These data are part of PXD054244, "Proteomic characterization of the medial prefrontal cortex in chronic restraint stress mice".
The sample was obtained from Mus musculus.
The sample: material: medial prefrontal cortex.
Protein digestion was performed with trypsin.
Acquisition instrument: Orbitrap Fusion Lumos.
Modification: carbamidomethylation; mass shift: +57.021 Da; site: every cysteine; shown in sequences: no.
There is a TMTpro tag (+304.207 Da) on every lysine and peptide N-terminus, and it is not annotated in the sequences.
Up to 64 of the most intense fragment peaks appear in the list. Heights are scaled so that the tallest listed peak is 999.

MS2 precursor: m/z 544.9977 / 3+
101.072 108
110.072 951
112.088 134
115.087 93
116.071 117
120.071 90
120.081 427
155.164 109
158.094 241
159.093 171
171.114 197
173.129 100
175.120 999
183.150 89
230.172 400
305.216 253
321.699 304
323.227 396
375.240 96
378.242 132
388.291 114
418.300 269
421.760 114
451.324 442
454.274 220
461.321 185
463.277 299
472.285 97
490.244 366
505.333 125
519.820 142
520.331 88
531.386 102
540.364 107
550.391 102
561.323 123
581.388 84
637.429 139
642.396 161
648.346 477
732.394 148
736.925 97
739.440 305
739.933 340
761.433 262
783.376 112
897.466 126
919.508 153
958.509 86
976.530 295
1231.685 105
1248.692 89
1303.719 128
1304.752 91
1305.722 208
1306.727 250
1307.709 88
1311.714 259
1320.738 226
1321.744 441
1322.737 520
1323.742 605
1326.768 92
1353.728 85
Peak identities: 175.120 is y(1), 783.376 is y(7), 461.321 is b(3)++, 158.094 is y(1)-NH3, 112.088 is immonium R-NH3, 120.081 is immonium F, 305.216 is cleaved tag
Best match: KLAFAFGDR (confidence 90%)
Molecular formula: C64[13C]14H123N15[15N]4O18; Intensity explained: 16%; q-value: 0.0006; Precursor neutral mass: 1631.971 Da; Residues whose order the peaks leave open: K1-L2, F4-D8